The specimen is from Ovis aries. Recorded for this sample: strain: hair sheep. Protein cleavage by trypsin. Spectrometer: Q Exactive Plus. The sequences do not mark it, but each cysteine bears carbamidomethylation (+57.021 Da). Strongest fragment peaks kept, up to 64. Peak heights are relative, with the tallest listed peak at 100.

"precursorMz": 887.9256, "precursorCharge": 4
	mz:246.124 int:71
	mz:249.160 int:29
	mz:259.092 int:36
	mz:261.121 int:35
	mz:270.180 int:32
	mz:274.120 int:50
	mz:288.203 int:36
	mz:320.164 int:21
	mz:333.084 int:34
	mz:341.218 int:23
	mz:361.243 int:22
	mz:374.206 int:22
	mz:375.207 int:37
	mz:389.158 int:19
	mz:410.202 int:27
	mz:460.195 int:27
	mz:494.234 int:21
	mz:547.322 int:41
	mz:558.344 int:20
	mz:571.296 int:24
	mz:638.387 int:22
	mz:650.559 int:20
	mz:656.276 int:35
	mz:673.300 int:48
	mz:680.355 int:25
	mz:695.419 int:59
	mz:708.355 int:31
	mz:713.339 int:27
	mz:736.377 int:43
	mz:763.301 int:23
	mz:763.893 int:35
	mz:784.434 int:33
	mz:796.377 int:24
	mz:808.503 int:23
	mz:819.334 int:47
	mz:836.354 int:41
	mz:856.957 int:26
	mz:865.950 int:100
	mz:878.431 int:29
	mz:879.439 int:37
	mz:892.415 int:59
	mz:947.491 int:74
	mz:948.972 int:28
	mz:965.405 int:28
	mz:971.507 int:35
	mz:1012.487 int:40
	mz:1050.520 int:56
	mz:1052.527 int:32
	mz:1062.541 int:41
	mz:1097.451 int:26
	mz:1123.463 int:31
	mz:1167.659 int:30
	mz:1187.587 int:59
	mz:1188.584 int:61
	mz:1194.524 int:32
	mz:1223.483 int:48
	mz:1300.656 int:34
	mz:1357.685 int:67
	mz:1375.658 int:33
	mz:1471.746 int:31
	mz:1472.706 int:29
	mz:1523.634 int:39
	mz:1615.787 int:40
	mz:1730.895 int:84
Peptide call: NLCGDLYEEEYGVIYPYLGLHTECLWTIK, probability 90%
Modified residues: only the fixed ones | Elemental formula: C163H238N36O49S2 | Theoretical neutral mass: 3547.6680 Da | Precursor error: +1.5 ppm | Share of listed intensity explained: 40% | Backbone bonds with an ion: 12 of 28 | Organism: Ovis aries | Residues whose order the peaks leave open: N1-L6, Y11-I14, P16-L18, T22-L25, T27-K29
Marked peaks: 270.180 (GVI internal) | 333.084 (CGD internal) | 361.243 (y3) | 374.206 (IYP internal) | 547.322 (y4) | 656.276 (b6-17) | 673.300 (b6) | 819.334 (b7-17) | 836.354 (b7) | 856.957 (y14-18^2+) | 865.950 (y14^2+) | 947.491 (y15^2+) | 965.405 (b8) | 1050.520 (y8) | 1187.587 (y9) | 1188.584 (y9 M+1) | 1223.483 (b10) | 1300.656 (y10) | 1357.685 (y11) | 1730.895 (y14)